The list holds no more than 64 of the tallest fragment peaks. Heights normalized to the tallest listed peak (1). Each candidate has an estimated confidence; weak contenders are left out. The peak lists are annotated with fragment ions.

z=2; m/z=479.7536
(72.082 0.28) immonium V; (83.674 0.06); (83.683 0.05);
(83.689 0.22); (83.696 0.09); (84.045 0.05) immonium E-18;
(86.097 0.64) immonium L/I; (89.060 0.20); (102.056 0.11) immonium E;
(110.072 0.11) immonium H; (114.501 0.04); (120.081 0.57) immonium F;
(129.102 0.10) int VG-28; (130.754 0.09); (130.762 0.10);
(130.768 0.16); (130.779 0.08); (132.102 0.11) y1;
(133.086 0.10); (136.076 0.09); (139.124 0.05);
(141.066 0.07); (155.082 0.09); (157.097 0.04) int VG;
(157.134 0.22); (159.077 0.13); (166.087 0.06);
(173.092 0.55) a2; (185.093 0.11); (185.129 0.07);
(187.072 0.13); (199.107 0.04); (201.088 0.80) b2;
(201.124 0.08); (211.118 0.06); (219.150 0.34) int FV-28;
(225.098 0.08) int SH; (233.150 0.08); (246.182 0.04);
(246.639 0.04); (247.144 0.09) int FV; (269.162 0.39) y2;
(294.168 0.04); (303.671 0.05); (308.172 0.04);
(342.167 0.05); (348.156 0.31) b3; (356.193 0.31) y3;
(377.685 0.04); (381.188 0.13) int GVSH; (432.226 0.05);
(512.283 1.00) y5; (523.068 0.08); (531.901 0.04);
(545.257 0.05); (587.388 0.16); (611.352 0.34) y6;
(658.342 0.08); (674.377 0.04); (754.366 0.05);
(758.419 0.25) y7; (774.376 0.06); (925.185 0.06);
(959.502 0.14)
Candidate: AEFVGVSHL
Confidence in the match: very strong
Could also be: n/a
Molecular formula: C44H67N11O13; Calculated monoisotopic mass: 957.4920 Da; Precursor mass error: +0.7 ppm; Explained intensity: 65%; Taxon: Homo sapiens; Precursor neutral mass: 957.493 Da; Order not fixed by the main ion series: A1-E2, G5-V6

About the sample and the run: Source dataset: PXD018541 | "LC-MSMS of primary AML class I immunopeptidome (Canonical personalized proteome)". Organism: Homo sapiens. About 98 million thawed leukemic blasts were snap-frozen. MHC class I peptides were immunopurified and analysed by label-free LC-MS/MS on a Q Exactive HF, mostly in two technical replicates per sample. Sample conditions: material: xenograft tumor from NSG mouse; clinical group: acute myeloid leukemia; extract: MHC class I peptides. No enzymatic digestion preceded the measurement of these peptides. Acquisition was done on Q Exactive HF.